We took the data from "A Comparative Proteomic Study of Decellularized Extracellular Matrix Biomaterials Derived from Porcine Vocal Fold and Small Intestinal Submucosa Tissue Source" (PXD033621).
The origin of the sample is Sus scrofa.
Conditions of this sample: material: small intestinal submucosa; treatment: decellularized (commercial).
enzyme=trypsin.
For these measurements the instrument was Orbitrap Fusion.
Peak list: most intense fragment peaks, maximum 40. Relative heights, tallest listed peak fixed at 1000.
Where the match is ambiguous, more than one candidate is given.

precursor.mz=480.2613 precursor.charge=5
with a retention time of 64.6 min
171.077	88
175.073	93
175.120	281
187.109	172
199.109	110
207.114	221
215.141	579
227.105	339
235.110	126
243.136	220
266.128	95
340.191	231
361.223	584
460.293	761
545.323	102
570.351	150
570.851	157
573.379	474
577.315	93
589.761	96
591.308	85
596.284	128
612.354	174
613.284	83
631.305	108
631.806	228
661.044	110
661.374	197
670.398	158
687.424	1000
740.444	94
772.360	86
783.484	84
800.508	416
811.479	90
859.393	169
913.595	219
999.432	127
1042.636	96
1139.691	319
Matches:
1. IESSFAEHQTKPEILNLVK[+58.0055]R | 75%
Explained peaks: 175.120 is y1, 361.223 is y2, 460.293 is y3, 573.379 is y4, 687.424 is y5, 800.508 is y6, 913.595 is y7, 1042.636 is y8, 1139.691 is y9, 570.351 is y9^2, 545.323 is y13^3, 661.044 is y16^3, 243.136 is b2, 670.398 is y5-NH3, 783.484 is y6-NH3, 740.444 is y12-NH3^2, 215.141 is a2, 175.073 is internal-SS, 199.109 is internal-PE-CO, 207.114 is internal-SF-CO, 227.105 is internal-PE, 235.110 is internal-SF, 266.128 is internal-HQ, 340.191 is internal-PEI, 570.851 is y9^2 isotope, 661.374 is y16^3 isotope